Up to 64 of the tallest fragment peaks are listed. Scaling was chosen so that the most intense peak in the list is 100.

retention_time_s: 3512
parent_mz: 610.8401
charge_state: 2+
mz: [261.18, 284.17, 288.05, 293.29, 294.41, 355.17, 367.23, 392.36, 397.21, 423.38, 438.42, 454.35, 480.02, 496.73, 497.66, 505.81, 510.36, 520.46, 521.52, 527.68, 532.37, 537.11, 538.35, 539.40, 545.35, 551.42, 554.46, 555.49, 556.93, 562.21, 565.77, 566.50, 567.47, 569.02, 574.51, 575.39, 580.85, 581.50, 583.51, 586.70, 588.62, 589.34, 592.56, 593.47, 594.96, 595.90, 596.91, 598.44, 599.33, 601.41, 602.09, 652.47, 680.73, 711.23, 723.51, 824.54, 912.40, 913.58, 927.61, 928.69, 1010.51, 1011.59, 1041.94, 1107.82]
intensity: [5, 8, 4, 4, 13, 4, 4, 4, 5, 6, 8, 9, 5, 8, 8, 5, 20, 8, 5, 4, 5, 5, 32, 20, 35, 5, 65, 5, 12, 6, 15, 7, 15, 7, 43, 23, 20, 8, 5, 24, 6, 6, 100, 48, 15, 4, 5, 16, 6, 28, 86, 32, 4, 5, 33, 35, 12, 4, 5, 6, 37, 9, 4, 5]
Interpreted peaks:
- 294.41: y2
- 423.38: y3
- 510.36: y4
- 581.50: y5
- 652.47: y6
- 723.51: y7
- 824.54: y8
- 1010.51: y9
- 505.81: y9++
- 554.46: y10++
- 397.21: b3
- 927.61: b9
- 551.42: b5-H2O
- 602.09: p-H2O++
- 1011.59: y9 isotope
Potential peptides:
1. IPWTAAASELR[Label:13C(6)], probability 0.99
PTMs: a heavy SILAC label on R11; Mass error: -0.0 ppm; Matched intensity: 36%; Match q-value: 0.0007; Protein's organism: Mus musculus; Precursor neutral mass: 1219.666 Da; Residues whose order the peaks leave open: L10-R11

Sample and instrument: The analysed material came from Mus musculus. Experimental condition: strain: TtT/GF; material: cultured cells; silac mix: vehicle (light) and SB431542 TGFβ receptor I inhibitor (heavy); fraction: fraction 10. Proteolytic enzyme: trypsin. The mass spectrometer was LTQ Orbitrap. The fragment scans are low resolution (about ±0.5 m/z).